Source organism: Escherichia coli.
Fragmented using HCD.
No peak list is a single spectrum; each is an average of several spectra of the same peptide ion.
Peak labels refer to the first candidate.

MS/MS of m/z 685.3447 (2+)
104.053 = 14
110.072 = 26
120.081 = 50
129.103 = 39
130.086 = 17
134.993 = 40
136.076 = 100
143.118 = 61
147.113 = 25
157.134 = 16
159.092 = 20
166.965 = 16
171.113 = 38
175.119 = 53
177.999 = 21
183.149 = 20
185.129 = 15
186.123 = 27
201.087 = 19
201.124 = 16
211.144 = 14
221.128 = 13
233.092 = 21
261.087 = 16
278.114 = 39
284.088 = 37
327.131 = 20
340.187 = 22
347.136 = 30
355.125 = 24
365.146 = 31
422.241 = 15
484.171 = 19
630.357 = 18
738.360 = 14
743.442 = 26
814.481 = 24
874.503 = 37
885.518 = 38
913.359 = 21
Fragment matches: 147.113 = y1+ +K, 422.241 = y3+ +FQ, 874.503 = y7+, 278.114 = b2+ +YN, 365.146 = b3+ +S, 129.103 = y1-H2O+, 130.086 = y1-NH3+, 261.087 = b2-NH3+, 347.136 = b3-H2O+, 340.187 = internal-PIE, 104.053 = M immonium, 120.081 = F immonium, 136.076 = Y immonium
Putative peptide: YNSMPIELFQK (confident)
Modifications: none
Formula: C63H96N14O18S
Monoisotopic mass: 1368.6748 Da
Share of listed intensity explained: 39%
Cleavages seen: 5 of 10
Order not shown by the fragments: Y1-N2, P5-L8, F9-Q10